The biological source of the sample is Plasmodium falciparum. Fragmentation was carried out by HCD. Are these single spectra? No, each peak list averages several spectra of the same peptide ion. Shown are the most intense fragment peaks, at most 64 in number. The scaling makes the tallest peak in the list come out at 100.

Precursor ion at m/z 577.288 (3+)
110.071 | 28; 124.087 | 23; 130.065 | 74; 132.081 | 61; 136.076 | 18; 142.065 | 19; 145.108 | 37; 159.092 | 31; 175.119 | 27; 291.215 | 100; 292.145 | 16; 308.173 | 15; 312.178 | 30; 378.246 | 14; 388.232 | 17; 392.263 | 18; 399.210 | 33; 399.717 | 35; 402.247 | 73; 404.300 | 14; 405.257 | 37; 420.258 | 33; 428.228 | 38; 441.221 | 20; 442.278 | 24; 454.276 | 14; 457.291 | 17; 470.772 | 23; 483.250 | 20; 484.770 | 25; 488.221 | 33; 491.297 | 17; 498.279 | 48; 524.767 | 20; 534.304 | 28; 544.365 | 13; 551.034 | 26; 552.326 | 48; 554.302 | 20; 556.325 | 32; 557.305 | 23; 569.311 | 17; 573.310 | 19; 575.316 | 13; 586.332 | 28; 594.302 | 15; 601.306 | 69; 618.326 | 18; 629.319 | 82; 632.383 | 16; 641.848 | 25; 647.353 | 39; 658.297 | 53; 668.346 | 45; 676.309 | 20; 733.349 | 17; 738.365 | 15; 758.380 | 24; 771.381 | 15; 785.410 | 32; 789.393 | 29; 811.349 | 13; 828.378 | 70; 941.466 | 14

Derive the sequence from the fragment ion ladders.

The precursor, m/z 577.288 with charge state 3+, has neutral mass 1728.842 Da.

The y-ion series, read from the C-terminus, with a start of 19.018 (water plus a proton):
y1 175.119: +156.101 = R
y2 312.178: +137.059 = H
y3 441.221: +129.043 = E
y4 554.302: +113.081 = L/I
y5 668.346: +114.044 = N
y ion 828.378: +160.032 = a gap, perhaps C + G
y ion 941.466: +113.088 = L/I
From the last y ion to the intact peptide (MH+): 788.38 = unidentified residues

Beginning at a proton (1.007), read the b ions from the N-terminus:
b1 292.145: +291.138 = M(+15.99) with the terminal +144.10
b ion 676.309: +384.164 = unidentified residues
b ion 789.393: +113.084 = L/I

So far the sequence reads [+144.1021]-M[+15.9949](384.164 Da)LL(160.032 Da)NLEHR, with masses in place of the unread parts. L is written for L/I.

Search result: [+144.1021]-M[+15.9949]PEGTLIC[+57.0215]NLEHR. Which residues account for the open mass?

384.164: PEGT, 384.164 by calculation
160.032: C[+57.0215], 160.031 by calculation
Total: 1728.841 Da calculated, 1728.842 Da from the precursor.

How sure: secure, 99%
Peak labels:
- 175.119: y1
- 312.178: y2
- 441.221: y3
- 554.302: y4
- 668.346: y5
- 828.378: y6
- 941.466: y7
- 292.145: b1
- 676.309: b5
- 789.393: b6
- 811.349: y6-17
- 658.297: b5-18
- 771.381: b6-18
- 110.071: Imm-H
- 145.108: intact tag